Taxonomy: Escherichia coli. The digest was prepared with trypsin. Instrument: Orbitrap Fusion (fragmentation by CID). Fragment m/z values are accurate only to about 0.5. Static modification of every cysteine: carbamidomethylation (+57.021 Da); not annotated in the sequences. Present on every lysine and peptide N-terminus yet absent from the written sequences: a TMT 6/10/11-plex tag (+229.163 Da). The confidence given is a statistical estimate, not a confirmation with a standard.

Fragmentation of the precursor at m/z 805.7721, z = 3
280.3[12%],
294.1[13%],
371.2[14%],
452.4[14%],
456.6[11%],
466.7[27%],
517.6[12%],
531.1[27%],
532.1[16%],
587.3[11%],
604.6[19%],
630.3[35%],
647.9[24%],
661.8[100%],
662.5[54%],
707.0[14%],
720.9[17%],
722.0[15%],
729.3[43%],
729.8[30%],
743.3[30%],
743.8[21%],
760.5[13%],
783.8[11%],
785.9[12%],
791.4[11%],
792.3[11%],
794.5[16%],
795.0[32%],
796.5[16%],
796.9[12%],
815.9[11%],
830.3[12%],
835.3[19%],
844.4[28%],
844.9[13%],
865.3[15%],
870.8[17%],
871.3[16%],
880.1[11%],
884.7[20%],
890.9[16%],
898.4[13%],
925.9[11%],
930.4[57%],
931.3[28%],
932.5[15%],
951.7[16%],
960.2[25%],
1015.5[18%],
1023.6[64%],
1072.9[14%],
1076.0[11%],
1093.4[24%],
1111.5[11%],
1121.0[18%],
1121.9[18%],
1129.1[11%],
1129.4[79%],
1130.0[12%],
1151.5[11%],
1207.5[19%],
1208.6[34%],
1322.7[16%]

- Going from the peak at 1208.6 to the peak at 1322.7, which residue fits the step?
  The spacing comes out at 114.1. That corresponds to asparagine (N), residue mass 114.0.

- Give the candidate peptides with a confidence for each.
  KLMTEFNYNSVMQVPR, probability 0.99

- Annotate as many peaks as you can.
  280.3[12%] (unassigned),
294.1[13%] (b1^2+),
371.2[14%] (y3),
452.4[14%] (unassigned),
456.6[11%] (unassigned),
466.7[27%] (b4^2+),
517.6[12%] (unassigned),
531.1[27%] (unassigned),
532.1[16%] (unassigned),
587.3[11%] (b1),
604.6[19%] (unassigned),
630.3[35%] (y5),
647.9[24%] (unassigned),
661.8[100%] (b7^2+),
662.5[54%] (unassigned),
707.0[14%] (unassigned),
720.9[17%] (unassigned),
722.0[15%] (unassigned),
729.3[43%] (y6),
729.8[30%] (unassigned),
743.3[30%] (b8^2+),
743.8[21%] (unassigned),
760.5[13%] (unassigned),
783.8[11%] (unassigned),
785.9[12%] (unassigned),
791.4[11%] (b9-H2O^2+),
792.3[11%] (unassigned),
794.5[16%] (unassigned),
795.0[32%] (unassigned),
796.5[16%] (unassigned),
796.9[12%] (unassigned),
815.9[11%] (unassigned),
830.3[12%] (unassigned),
835.3[19%] (unassigned),
844.4[28%] (b10^2+),
844.9[13%] (unassigned),
865.3[15%] (unassigned),
870.8[17%] (unassigned),
871.3[16%] (unassigned),
880.1[11%] (unassigned),
884.7[20%] (unassigned),
890.9[16%] (unassigned),
898.4[13%] (unassigned),
925.9[11%] (unassigned),
930.4[57%] (y8),
931.3[28%] (y8 isotope),
932.5[15%] (unassigned),
951.7[16%] (unassigned),
960.2[25%] (unassigned),
1015.5[18%] (unassigned),
1023.6[64%] (unassigned),
1072.9[14%] (unassigned),
1076.0[11%] (unassigned),
1093.4[24%] (y9),
1111.5[11%] (unassigned),
1121.0[18%] (b15^2+),
1121.9[18%] (unassigned),
1129.1[11%] (unassigned),
1129.4[79%] (unassigned),
1130.0[12%] (unassigned),
1151.5[11%] (unassigned),
1207.5[19%] (y10),
1208.6[34%] (b6),
1322.7[16%] (b7)

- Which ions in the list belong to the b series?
  b1, b4, b6, b7, b8, b10 and b15.

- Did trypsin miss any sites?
  Missed cleavages: 1; C-terminal to K1.